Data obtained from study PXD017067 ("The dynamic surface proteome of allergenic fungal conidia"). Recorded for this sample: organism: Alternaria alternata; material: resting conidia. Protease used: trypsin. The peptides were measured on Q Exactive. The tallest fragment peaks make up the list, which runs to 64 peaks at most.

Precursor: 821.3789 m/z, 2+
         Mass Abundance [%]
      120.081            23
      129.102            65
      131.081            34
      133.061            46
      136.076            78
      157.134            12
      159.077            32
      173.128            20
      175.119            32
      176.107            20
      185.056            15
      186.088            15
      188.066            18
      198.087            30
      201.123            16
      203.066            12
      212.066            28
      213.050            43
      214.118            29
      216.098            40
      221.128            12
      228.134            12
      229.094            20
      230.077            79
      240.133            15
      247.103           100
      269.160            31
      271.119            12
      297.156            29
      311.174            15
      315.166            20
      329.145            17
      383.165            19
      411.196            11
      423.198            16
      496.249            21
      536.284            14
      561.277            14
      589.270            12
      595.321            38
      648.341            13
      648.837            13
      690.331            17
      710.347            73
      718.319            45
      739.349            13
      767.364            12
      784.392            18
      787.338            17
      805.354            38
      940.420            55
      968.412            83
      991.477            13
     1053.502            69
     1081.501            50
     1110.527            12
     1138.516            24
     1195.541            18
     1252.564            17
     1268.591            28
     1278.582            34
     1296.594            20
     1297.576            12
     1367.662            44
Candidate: MRETAESYLGGTVNN
Confidence in the match: 0.99
Other contenders: none in contention
Mods: none
Chemical formula: C67H108N20O26S
Calculated mass: 1640.7464 Da
Precursor mass error: -1.9 ppm
Matched intensity: 60%
Bonds covered: 10 of 14
Neutral mass: 1640.743 Da
Identified fragments:
131.081: GT-CO internal
133.061: y(1)
136.076: immonium Y
159.077: GT internal
173.128: TV-CO internal
198.087: GGT-H2O internal
201.123: TV internal
214.118: VN internal
216.098: GGT internal
228.134: LGG internal
229.094: y(2)-H2O
230.077: y(2)-NH3
247.103: y(2)
271.119: b(2)-NH3
297.156: TVN-H2O internal
315.166: TVN internal
329.145: y(3)-NH3
589.270: b(5)
718.319: b(6)
787.338: b(7)-H2O
805.354: b(7)
940.420: a(8)
968.412: b(8)
1053.502: y(10)
1081.501: b(9)
1110.527: a(10)
1138.516: b(10)
1195.541: b(11)
1268.591: a(12)
1278.582: b(12)-H2O
1296.594: b(12)